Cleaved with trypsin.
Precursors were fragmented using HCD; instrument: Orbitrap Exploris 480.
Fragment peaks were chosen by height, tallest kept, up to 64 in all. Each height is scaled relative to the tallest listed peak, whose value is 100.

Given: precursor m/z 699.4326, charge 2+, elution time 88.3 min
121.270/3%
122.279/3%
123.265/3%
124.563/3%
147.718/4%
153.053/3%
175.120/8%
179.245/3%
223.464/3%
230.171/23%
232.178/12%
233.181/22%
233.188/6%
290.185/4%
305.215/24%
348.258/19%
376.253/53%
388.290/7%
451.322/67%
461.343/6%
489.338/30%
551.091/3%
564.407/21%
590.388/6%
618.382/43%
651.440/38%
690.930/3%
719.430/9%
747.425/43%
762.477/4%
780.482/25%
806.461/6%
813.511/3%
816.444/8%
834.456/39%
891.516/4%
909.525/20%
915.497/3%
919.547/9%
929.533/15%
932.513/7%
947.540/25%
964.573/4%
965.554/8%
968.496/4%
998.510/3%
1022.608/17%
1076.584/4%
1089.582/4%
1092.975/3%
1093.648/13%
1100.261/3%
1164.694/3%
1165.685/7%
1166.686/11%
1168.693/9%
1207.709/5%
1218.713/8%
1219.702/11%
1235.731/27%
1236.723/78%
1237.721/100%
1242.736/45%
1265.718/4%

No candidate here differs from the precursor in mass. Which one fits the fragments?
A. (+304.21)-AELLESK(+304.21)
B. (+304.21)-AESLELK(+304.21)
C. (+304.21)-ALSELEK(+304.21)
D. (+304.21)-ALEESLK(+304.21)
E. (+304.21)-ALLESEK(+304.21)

Chosen: D ((+304.21)-ALEESLK(+304.21)). Tally of matched b and y ions: 6 for A, 6 for B, 6 for C, 12 for D and 6 for E.

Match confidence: 0.99
Fragment assignments:
cleaved tag: 305.215
a1+: 348.258
b1+: 376.253
y1+: 451.322
a2+: 461.343
b2+: 489.338
y2+: 564.407
a3+: 590.388
b3+: 618.382
y3+: 651.440
a4+: 719.430
b4+: 747.425
y4-H2O+: 762.477
y4+: 780.482
a5+: 806.461
b5-H2O+: 816.444
b5+: 834.456
y5-H2O+: 891.516
y5+: 909.525
a6+: 919.547
b6-H2O+: 929.533
b6+: 947.540
y6+: 1022.608